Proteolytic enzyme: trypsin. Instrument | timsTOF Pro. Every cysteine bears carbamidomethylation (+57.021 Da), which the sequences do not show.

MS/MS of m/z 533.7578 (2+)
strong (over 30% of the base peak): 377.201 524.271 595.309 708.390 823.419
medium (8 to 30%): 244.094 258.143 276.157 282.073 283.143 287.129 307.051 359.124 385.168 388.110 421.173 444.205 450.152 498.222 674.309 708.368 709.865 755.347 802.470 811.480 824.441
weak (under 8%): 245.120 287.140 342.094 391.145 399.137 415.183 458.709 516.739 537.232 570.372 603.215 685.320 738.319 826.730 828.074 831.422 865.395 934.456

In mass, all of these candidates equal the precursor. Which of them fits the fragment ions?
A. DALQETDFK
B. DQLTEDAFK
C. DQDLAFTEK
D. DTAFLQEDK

C, peptide DQDLAFTEK. Matches among the b and y ions: 0 for A, 2 for B, 8 for C and 0 for D.

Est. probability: 99%
Marked peaks: 276.157 = y_2; 377.201 = y_3; 524.271 = y_4; 595.309 = y_5; 708.390 = y_6; 823.419 = y_7; 244.094 = b_2; 359.124 = b_3; 258.143 = y_2-H2O; 934.456 = y_8-NH3; 342.094 = b_3-NH3